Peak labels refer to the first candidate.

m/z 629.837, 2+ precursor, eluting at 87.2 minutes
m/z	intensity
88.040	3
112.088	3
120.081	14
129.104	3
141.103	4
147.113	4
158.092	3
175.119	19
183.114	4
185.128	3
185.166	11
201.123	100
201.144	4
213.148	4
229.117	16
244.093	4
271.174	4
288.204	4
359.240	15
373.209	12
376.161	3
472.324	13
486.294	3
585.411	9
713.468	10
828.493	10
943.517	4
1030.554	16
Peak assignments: 175.119 is y1 +R, 288.204 is y2 +L, 359.240 is y3 +A, 472.324 is y4 +I, 585.411 is y5 +L, 713.468 is y6 +Q, 828.493 is y7 +D, 943.517 is y8 +D, 1030.554 is y9 +S, 229.117 is b2 +DL, 158.092 is y1-NH3, 271.174 is y2-NH3, 88.040 is a1, 201.123 is a2, 185.128 is int IA, 244.093 is int DQ, 112.088 is immonium R-NH3
First choice: DLSDDQLIALR
Estimated confidence: 99%
Lower-ranked matches: none in contention
Modified residues: none
Molecular formula: C53H91N15O20
Calculated monoisotopic mass: 1257.6565 Da
Order taken from the database: D1-L2

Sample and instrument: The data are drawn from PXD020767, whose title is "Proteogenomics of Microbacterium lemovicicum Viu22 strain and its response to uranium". The sample under study is from Microbacterium sp. LEw-1055. Recorded for this sample: strain: Viu22. The proteins underwent trypsin digestion. These spectra were measured on Q Exactive HF.